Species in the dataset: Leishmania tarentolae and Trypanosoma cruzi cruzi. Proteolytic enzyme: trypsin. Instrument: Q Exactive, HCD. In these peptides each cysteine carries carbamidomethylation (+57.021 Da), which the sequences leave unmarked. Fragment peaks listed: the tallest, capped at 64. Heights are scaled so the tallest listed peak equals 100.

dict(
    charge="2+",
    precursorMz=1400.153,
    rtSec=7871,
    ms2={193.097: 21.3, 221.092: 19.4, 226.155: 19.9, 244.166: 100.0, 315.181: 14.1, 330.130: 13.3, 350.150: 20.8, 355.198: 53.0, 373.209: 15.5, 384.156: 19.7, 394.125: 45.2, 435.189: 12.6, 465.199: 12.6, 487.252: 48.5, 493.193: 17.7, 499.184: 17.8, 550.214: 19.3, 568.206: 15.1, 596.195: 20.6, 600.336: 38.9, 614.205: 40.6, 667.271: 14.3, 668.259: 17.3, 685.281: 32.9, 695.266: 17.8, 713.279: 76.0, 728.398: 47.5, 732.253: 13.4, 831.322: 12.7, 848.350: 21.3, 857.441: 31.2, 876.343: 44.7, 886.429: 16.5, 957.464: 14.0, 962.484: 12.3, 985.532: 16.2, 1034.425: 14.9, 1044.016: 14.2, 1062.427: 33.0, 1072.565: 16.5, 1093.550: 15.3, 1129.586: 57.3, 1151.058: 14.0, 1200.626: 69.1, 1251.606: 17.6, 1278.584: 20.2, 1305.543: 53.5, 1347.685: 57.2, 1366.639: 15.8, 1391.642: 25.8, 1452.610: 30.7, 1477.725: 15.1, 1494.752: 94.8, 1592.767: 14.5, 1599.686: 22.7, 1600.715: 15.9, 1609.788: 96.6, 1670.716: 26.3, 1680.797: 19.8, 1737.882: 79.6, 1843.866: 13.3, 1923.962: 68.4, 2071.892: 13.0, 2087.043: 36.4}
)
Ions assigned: 244.166 (y2), 1609.788 (y14), 1494.752 (y13), 1737.882 (y15), 713.279 (b6), 1200.626 (y11), 1923.962 (y16), 1129.586 (y10), 1347.685 (y12), 1305.543 (b10), 355.198 (y3-H2O), 487.252 (y4), 728.398 (y6), 394.125 (internal YDD), 876.343 (b7), 614.205 (b5), 600.336 (y5), 2087.043 (y17), 1062.427 (b8), 685.281 (a6), 857.441 (y7), 1452.610 (b11), 1670.716 (b13), 1391.642 (parent-NH3++), 1599.686 (b12), 193.097 (a2), 848.350 (a7), 350.150 (internal YW), 596.195 (b5-H2O), 226.155 (y2-H2O), 384.156 (b3), 221.092 (b2), 499.184 (b4), 695.266 (b6-H2O), 493.193 (internal YDDV), 1072.565 (y9), 985.532 (y8), 373.209 (y3), 1093.550 (y18++), 1477.725 (y13-NH3), 1034.425 (a8), 1592.767 (y14-NH3), 1044.016 (y17++), 315.181 (internal WK), 1151.058 (y19++), 330.130 (internal DDV), 2071.892 (b17), 962.484 (y16++)
Proposed sequence: GYYDDVYWKDFFAGSKEQLNEPK 0.99
Modifications: none | Molecular formula: C131H179N29O40 | Calculated mass: 2798.2864 Da | Intensity explained: 87% | Neutral mass: 2798.291 Da | Order taken from the database: G1-Y2, P22-K23